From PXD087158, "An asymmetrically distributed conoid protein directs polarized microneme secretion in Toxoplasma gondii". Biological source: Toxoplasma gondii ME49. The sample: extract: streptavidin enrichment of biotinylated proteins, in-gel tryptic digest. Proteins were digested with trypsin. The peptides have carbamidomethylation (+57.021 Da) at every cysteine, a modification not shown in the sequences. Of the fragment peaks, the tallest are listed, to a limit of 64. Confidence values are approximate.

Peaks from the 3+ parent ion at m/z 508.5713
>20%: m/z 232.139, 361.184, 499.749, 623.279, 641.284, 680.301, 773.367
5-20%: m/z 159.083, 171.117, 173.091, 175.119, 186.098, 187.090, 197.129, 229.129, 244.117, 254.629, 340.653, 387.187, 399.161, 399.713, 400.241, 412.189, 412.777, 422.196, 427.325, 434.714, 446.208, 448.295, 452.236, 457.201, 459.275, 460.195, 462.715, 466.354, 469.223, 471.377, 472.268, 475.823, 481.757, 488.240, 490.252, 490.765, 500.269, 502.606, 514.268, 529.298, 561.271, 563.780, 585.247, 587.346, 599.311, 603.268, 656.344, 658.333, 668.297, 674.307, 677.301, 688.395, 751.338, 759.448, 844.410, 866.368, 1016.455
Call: GLKTEEDAGDFEGR [secure, 99%]
Modifications: none; Elemental formula: C63H98N18O26; Matched intensity: 48%; Bond coverage: 10 of 13; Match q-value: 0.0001; Protein: AP2 domain transcription factor AP2XI-2 (AP2XI2, A0A125YJB8); Taxon: Toxoplasma gondii
What each peak is: 680.301: y6, 623.279: y5, 773.367: b7, 232.139: y2, 361.184: y3, 751.338: y7, 677.301: y12 2+, 175.119: y1, 1016.455: b10, 387.187: b7 2+, 866.368: y8, 844.410: b8, 668.297: y12-H2O 2+, 340.653: y6 2+, 254.629: y4 2+, 529.298: b5